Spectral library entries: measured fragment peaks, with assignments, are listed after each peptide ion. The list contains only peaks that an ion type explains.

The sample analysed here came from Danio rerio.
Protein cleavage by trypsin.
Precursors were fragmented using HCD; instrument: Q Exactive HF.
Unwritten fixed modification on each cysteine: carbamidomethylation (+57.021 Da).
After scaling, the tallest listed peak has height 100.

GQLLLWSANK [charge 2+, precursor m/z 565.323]
147.113,22.17 y1
169.061,34.38 b2-17
186.087,100.00 b2
227.175,15.42 int LL
261.156,20.86 y2
299.172,49.46 b3
419.225,38.74 y4
605.301,47.15 y5
718.386,50.08 y6
831.468,36.54 y7
944.550,41.26 y8
Confidence: almost certain

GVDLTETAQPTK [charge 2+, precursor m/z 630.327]
147.113,20.96 y1
157.097,34.21 b2
173.093,9.42 int TA
201.124,29.57 int DL-28
229.119,11.23 int DL
272.124,93.67 b3
345.213,86.64 y3
438.225,9.40 y8^2
456.249,11.49 y4-17
486.255,11.15 b5
544.308,25.45 y5
645.354,29.31 y6
774.397,51.70 y7
875.442,100.00 y8
988.527,26.48 y9
1103.557,31.25 y10
Confidence: almost certain